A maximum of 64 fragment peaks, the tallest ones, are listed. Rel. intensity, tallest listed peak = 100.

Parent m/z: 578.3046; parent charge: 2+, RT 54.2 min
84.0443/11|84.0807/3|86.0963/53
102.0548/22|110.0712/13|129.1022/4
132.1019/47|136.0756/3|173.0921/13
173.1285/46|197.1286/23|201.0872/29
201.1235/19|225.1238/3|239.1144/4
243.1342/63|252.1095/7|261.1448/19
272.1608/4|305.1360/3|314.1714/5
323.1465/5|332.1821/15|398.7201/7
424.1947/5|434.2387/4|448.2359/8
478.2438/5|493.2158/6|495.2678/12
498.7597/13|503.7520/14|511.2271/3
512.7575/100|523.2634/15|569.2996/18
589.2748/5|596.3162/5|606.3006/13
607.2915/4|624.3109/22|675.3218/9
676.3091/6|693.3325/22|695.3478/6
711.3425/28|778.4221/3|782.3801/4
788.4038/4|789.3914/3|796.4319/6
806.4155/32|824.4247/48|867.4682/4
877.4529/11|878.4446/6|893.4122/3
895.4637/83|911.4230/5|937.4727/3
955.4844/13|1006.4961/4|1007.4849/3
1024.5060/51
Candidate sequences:
1) SLANHTSIAEL | high, 99%
Elemental formula: C49H82N14O18
Theoretical neutral mass: 1154.5932 Da
Share of listed intensity explained: 88%
Bonds covered: 8 of 10
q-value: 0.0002
Neutral mass: 1154.595 Da
Stretches of unproven order: S1-L2, N4-H5
Ion assignments: {"b10 2+": 512.7575, "b9": 895.4637, "y2-H2O": 243.1342, "imm L/I": 86.0963, "b10": 1024.5060, "b8": 824.4247, "y1": 132.1019, "a2": 173.1285, "b8-H2O": 806.4155, "int. AE": 201.0872, "b7": 711.3425, "b7-H2O": 693.3325, "imm E": 102.0548, "b6": 624.3109, "y2": 261.1448, "b2": 201.1235, "precursor-H2O 2+": 569.2996, "y3": 332.1821, "b5": 523.2634, "b10-H2O 2+": 503.7520, "int. AE-CO": 173.0921, "imm H": 110.0712, "y9": 955.4844, "b6-H2O": 606.3006, "a5": 495.2678, "b9-H2O": 877.4529, "imm E-H2O": 84.0443, "b9 2+": 448.2359, "int. NH": 252.1095, "b9-NH3": 878.4446, "a8": 796.4319, "y9 2+": 478.2438, "int. ANHT": 424.1947, "y3-H2O": 314.1714, "int. ANH": 323.1465, "a6": 596.3162, "int. HT": 239.1144, "b10-H2O": 1006.4961, "b3": 272.1608, "a9": 867.4682, "y9-H2O": 937.4727, "b10-NH3": 1007.4849}

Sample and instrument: Species: Homo sapiens. Conditions of this sample: run type: fraction series; strain: SK-N-MC expressing HLA-A*02:01; material: cells; health: Ewing sarcoma; treatment: interferon gamma; dose: 100 IU/mL; time: 24 h; extract: HLA class I peptides (bb7.2 immunoprecipitation); fraction: 9. The peptides were not produced by a protease digestion step. For these measurements the instrument was Orbitrap Fusion and fragmentation was done by HCD.